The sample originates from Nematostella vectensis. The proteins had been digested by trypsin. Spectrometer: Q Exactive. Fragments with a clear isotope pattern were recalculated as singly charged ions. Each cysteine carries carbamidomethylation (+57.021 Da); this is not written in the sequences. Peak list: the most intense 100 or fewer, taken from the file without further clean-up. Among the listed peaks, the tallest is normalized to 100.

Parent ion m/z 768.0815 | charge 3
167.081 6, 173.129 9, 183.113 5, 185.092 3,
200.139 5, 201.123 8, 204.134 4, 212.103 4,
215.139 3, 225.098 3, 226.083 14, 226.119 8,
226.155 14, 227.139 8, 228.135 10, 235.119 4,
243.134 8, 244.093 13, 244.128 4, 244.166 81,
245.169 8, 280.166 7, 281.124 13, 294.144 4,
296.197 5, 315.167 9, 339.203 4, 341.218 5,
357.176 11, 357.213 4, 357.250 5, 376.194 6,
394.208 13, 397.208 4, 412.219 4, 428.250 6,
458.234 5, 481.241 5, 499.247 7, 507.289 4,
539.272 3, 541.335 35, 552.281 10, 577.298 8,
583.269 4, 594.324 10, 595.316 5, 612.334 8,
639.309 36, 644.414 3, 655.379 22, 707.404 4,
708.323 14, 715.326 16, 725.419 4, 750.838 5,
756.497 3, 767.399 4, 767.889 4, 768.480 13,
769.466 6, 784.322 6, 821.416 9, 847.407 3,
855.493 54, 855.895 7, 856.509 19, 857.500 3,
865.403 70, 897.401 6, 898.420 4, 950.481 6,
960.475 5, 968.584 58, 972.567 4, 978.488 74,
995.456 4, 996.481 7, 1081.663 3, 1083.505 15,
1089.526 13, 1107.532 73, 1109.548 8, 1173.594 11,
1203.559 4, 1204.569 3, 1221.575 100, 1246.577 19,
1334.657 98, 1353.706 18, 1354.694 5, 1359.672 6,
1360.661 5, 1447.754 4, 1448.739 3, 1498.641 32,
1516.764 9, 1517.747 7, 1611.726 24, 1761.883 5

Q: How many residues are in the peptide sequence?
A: Its length is 21 residues.

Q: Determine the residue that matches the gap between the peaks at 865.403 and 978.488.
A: The spacing of 113.085 matches leucine or isoleucine (L/I), whose residue mass is 113.084.

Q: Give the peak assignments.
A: 244.166 y2+; 357.250 y3+; 541.335 y5+; 655.379 y6+; 855.493 y8+; 428.250 y8++; 968.584 y9+; 1081.663 y10+; 227.139 b2+; 552.281 b5+; 639.309 b6+; 865.403 b8+; 978.488 b9+; 1107.532 b10+; 1221.575 b11+; 1334.657 b12+; 1447.754 b13+; 226.155 y2-H2O+; 397.208 b4-H2O+; 960.475 b9-H2O+; 1089.526 b10-H2O+; 1203.559 b11-H2O+; 1516.764 b14-H2O+; 1517.747 b14-NH3+; 167.081 internal-SP-H2O; 173.129 internal-LS-CO; 183.113 internal-LS-H2O; 185.092 internal-SP; 200.139 internal-NL-CO; 201.123 internal-LS; 212.103 internal-NP; 215.139 internal-EI-CO; 225.098 internal-HS; 226.083 internal-EN-H2O; 228.135 internal-NL; 243.134 internal-EI; 244.093 internal-EN; 315.167 internal-SLN; 341.218 internal-NLL; 357.176 internal-IEN; 412.219 internal-SLNP; 583.269 internal-PEIEN; 245.169 y2+ M+1; 1204.569 b11-H2O+ M+1

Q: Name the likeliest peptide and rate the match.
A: [Acetyl]-ALSTHSPEIENLLSLNPSIPK
P(correct): 99%